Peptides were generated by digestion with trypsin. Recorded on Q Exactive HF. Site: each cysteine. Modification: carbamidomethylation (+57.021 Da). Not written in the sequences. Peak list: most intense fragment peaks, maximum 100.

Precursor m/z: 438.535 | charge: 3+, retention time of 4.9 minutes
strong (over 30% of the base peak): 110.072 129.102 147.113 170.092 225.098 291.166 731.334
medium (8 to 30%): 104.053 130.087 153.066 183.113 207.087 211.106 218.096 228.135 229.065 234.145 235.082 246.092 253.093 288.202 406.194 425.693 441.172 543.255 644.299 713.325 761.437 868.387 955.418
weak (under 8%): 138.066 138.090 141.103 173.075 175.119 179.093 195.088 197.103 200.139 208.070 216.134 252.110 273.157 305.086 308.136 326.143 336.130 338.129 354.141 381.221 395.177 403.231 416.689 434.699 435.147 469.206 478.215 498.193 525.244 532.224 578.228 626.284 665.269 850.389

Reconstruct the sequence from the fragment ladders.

Precursor m/z 438.535, charge 3+, neutral mass 1312.583 Da.

From the C-terminus, the y series, with water plus one proton (19.018) as its origin:
y1 147.113: +128.095 = K
y2 234.145: +87.032 = S
y3 291.166: +57.021 = G
y4 406.194: +115.028 = D
y5 543.255: +137.061 = H
y6 644.299: +101.044 = T
y7 731.334: +87.035 = S
y8 868.387: +137.053 = H
y9 955.418: +87.031 = S
The whole peptide (MH+) lies 358.17 above the last y ion, matching an open gap

Combined: [358.17]SHSTHDGSK. These steps give only the mass of each gap.

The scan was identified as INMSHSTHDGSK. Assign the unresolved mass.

The gap of 358.17 is INM, calculated 358.167.
The whole peptide comes to 1312.583 Da, against 1312.583 measured.

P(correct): 99%
Fragment annotation:
- imm. M, 104.053
- imm. H, 110.072
- y1-H2O, 129.102
- y1-NH3, 130.087
- y1, 147.113
- y4-NH3^2, 195.088
- internal SH-CO, 197.103
- a2, 200.139
- internal SH-H2O, 207.087
- b2-NH3, 211.106
- y2-H2O, 216.134
- internal NM-CO, 218.096
- internal SH, 225.098
- b2, 228.135
- y2, 234.145
- internal NM, 246.092
- internal HD, 253.093
- y3-H2O, 273.157
- y3, 291.166
- internal HST-H2O, 308.136
- internal HST, 326.143
- internal THD-H2O, 336.130
- internal THD, 354.141
- y4, 406.194
- y8-H2O^2, 425.693
- y8^2, 434.699
- internal STHD, 441.172
- y9-H2O^2, 469.206
- y9^2, 478.215
- y5-H2O, 525.244
- y5, 543.255
- y6-H2O, 626.284
- y6, 644.299
- y7-H2O, 713.325
- y7, 731.334
- y8-H2O, 850.389
- y8, 868.387
- y9, 955.418